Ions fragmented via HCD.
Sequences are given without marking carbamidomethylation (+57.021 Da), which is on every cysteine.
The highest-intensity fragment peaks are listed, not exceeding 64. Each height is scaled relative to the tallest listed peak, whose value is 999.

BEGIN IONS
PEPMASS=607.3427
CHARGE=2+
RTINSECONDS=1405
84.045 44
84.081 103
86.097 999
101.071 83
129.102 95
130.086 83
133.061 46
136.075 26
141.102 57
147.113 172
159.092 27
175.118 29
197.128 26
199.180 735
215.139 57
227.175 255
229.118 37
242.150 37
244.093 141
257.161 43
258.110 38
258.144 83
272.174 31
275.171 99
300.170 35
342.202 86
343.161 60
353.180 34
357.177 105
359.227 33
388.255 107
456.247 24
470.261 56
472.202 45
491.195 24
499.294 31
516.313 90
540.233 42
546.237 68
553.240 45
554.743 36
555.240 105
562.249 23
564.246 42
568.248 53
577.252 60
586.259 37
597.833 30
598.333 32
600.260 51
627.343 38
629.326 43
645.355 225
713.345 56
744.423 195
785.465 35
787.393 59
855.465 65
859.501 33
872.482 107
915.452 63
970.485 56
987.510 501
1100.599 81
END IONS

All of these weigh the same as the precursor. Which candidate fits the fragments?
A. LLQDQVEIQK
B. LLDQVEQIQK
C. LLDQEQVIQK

B
Matched fragment ions of the b and y series: 8 for A, 12 for B and 10 for C.

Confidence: confident
Annotation: 147.113 [y1 +K], 275.171 [y2 +Q], 388.255 [y3 +I], 516.313 [y4 +Q], 645.355 [y5 +E], 744.423 [y6 +V], 872.482 [y7 +Q], 987.510 [y8 +D], 1100.599 [y9 +L], 227.175 [b2 +LL], 342.202 [b3 +D], 470.261 [b4 +Q], 129.102 [y1-H2O], 130.086 [y1-NH3], 257.161 [y2-H2O], 258.144 [y2-NH3], 627.343 [y5-H2O], 970.485 [y8-NH3], 199.180 [a2], 598.333 [precursor-H2O^2], 229.118 [LD internal], 242.150 [QI internal], 244.093 [DQ internal], 258.110 [EQ internal], 343.161 [DQV internal], 357.177 [LDQ internal], 456.247 [LDQV internal], 472.202 [DQVE internal], 84.045 [imm(E-H2O)], 84.081 [imm(K-NH3)], 86.097 [imm(L/I)], 101.071 [imm(Q)]